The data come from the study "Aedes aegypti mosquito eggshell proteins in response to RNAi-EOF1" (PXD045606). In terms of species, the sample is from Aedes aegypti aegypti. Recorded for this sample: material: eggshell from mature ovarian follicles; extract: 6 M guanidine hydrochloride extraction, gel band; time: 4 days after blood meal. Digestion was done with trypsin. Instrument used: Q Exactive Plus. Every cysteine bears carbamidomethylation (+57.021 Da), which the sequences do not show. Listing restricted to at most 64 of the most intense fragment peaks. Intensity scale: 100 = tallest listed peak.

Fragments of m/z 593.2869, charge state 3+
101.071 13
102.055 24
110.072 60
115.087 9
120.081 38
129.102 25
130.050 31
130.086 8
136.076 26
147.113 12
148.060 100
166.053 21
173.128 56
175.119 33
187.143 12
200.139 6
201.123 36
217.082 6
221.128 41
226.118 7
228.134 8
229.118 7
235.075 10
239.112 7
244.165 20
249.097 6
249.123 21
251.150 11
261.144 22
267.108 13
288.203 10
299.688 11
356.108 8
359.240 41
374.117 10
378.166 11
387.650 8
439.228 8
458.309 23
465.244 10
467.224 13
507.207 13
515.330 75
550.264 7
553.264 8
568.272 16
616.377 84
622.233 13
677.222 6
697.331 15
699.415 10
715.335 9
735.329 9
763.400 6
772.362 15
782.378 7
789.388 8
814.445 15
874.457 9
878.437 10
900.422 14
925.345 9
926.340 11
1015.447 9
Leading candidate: SLEHTFGQDM(ox)TGVALR - 99%
PTMs: oxidation on M10 | Mass error: -4.3 ppm | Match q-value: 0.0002 | Precursor neutral mass: 1776.839 Da | Order taken from the database: S1-L2, E3-H4
Matched peaks: {"imm. Q": 101.071, "imm. E": 102.055, "imm. H": 110.072, "imm. F": 120.081, "a(2)": 173.128, "y(1)": 175.119, "b(2)": 201.123, "internal TF-CO": 221.128, "internal GVA": 228.134, "internal HT": 239.112, "internal EH-H2O": 249.097, "internal TF": 249.123, "internal EH": 267.108, "y(2)": 288.203, "y(6)-H2O(2+)": 299.688, "y(3)": 359.240, "a(4)": 439.228, "y(4)": 458.309, "b(4)": 467.224, "y(5)": 515.330, "b(5)-H2O": 550.264, "b(5)": 568.272, "y(6)": 616.377, "b(6)-H2O": 697.331, "y(7)-CH4SO": 699.415, "b(6)": 715.335, "b(7)": 772.362, "y(8)-CH4SO": 814.445, "y(8)": 878.437, "b(8)": 900.422, "b(9)": 1015.447}